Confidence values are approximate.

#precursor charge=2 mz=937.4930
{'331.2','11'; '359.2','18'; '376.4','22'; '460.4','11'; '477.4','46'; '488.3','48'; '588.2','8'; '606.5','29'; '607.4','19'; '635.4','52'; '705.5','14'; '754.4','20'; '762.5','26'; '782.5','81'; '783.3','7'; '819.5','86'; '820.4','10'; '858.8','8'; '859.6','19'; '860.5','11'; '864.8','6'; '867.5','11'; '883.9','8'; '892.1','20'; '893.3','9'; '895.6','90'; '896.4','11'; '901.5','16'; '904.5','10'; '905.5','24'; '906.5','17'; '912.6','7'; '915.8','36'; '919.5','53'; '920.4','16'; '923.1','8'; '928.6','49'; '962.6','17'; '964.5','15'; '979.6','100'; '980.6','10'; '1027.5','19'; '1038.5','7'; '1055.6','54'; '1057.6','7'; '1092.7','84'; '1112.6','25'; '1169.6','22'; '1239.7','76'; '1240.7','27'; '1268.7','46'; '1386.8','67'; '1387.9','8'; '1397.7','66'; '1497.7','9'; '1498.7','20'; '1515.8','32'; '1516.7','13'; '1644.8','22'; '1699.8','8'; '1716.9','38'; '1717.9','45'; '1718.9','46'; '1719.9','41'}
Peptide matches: {"[TMT6plex]-EEFFLC[Carbamidomethyl]GGVETK[TMT6plex]": "99%"}
Modified residues: a TMT 6/10/11-plex tag on the N-terminus, carbamidomethylation on C6 and a TMT 6/10/11-plex tag on K12
Formula: C79[13C]8H134N16[15N]2O25S
Intensity explained: 71%
Organism: Mus musculus
Precursor neutral mass: 1872.971 Da
Peak identities:
* 331.2 = a1
* 359.2 = b1
* 376.4 = y1
* 460.4 = a2 or y2-NH3
* 477.4 = y2
* 488.3 = b2
* 606.5 = y3
* 635.4 = b3
* 705.5 = y4
* 754.4 = a4
* 762.5 = y5
* 782.5 = b4
* 783.3 = b4 isotope
* 819.5 = y6
* 820.4 = y6 isotope
* 867.5 = a5
* 895.6 = b5
* 896.4 = b5 isotope
* 928.6 = parent-H2O^2
* 962.6 = y7-NH3
* 979.6 = y7
* 980.6 = y7 isotope
* 1038.5 = b6-NH3
* 1055.6 = b6
* 1092.7 = y8
* 1112.6 = b7
* 1169.6 = b8
* 1239.7 = y9
* 1240.7 = y9 isotope
* 1268.7 = b9
* 1386.8 = y10
* 1387.9 = y10 isotope
* 1397.7 = b10
* 1497.7 = y11-H2O
* 1498.7 = b11
* 1515.8 = y11
* 1516.7 = y11 isotope

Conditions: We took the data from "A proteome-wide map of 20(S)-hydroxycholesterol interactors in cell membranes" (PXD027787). Sample source (organism): Mus musculus. Experimental condition: strain: NIH3T3; material: cell lysate; extract: biotinylated 20(S)-hydroxycholesterol probe pulldown; method: TMT6plex labelling, real-time search. Protease used: trypsin. Fragmentation technique: CID. Fragments were measured at unit resolution, so match them within 0.5 m/z.